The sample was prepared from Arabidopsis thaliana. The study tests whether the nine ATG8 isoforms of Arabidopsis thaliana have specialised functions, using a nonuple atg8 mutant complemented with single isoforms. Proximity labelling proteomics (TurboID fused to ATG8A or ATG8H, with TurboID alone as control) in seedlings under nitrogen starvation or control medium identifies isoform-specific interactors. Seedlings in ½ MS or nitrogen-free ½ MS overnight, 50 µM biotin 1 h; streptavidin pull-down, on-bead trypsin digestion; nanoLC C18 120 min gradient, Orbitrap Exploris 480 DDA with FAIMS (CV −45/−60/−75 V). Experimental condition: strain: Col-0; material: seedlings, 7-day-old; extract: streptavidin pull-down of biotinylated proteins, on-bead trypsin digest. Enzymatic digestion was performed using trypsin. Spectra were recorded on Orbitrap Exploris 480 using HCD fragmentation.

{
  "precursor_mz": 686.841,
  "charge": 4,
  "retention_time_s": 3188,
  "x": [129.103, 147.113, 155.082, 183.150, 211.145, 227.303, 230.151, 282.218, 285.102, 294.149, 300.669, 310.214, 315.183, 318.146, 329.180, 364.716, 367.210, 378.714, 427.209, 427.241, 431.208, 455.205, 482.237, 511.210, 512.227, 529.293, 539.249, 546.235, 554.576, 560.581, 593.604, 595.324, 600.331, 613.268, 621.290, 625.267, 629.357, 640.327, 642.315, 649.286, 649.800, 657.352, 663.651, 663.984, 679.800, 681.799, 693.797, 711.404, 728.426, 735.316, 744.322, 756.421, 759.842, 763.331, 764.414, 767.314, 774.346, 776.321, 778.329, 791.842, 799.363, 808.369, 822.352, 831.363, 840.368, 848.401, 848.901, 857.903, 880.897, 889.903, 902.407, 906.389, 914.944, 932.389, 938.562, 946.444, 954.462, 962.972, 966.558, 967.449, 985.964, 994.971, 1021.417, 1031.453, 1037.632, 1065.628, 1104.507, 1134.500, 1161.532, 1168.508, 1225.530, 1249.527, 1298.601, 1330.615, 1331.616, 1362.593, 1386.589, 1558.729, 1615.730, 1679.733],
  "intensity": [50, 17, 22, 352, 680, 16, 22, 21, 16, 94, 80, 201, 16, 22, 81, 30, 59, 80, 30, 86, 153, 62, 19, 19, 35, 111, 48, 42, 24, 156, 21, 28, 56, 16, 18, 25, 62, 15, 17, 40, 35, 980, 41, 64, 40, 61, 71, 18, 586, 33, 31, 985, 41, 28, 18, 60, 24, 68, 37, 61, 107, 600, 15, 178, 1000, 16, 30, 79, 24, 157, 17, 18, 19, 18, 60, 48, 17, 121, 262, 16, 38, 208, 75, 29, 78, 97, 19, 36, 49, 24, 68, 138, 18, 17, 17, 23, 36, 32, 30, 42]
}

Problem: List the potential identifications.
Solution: RIMGAAGVPLVPGYHGHEQDIDHM[Oxidation]K
P(correct): 99%

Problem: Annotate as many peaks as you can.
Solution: 840.37 y(14)++ | 756.42 b(8)+ | 657.35 b(7)+ | 211.15 int(PL) | 808.37 y(14)-CH4SO++ | 728.43 a(8)+ | 183.15 int(PL-CO) | 966.56 b(10)+ | 994.97 y(17)++ | 310.21 int(VPL) | 831.36 y(14)-H2O++ | 889.90 y(15)++ | 560.58 y(14)+++ | 431.21 y(3)+ | 962.97 y(17)-CH4SO++ | 529.29 b(5)+ | 1065.63 b(11)+ | 294.15 y(2)+ | 427.24 b(9)++ | 329.18 b(7)++ | 300.67 b(6)++ | 378.71 b(8)++ | 857.90 y(15)-CH4SO++ | 1037.63 a(11)+ | 1225.53 y(10)+ | 663.98 y(17)+++ M+1 | 629.36 a(7)+ | 455.21 int(PGYH) | 791.84 y(13)++ | 681.80 y(11)++ | 938.56 a(10)+ | 367.21 y(3)-CH4SO+ | 600.33 b(6)+ | 129.10 y(1)-H2O+ | 1161.53 y(10)-CH4SO+ | 946.44 y(16)++ | 546.24 y(4)+ | 1679.73 y(14)+ | 759.84 y(13)-CH4SO++ | 663.65 y(17)+++ | 649.29 int(PGYHGH) | 985.96 y(17)-H2O++ | 649.80 y(11)-CH4SO++ | 512.23 int(PGYHG) | 1615.73 y(14)-CH4SO+ | 1031.45 y(8)+ | 763.33 y(12)++ | 595.32 y(5)-CH4SO+ | 880.90 y(15)-H2O++ | 774.35 y(6)+ | 1168.51 y(9)+ | 1362.59 y(11)+ | 230.15 y(2)-CH4SO+ | 318.15 int(PGY) | 155.08 int(PG) | 593.60 y(15)+++ | 482.24 y(4)-CH4SO+ | 1104.51 y(9)-CH4SO+ | 902.41 y(7)+ | 147.11 y(1)+ | 285.10 int(HM[Oxidation]) | 967.45 y(8)-CH4SO+ | 613.27 y(10)++ | 640.33 b(7)-NH3+

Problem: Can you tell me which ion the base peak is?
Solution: m/z 840.368: y(14)++, the last 14 residues (PGYHGHEQDIDHMK), charge 2+.

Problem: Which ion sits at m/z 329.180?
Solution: m/z: 329.180 | Ion: b(7)++ | Description: the first 7 residues (RIMGAAG), charge 2+

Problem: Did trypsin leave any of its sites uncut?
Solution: 1, namely after R1.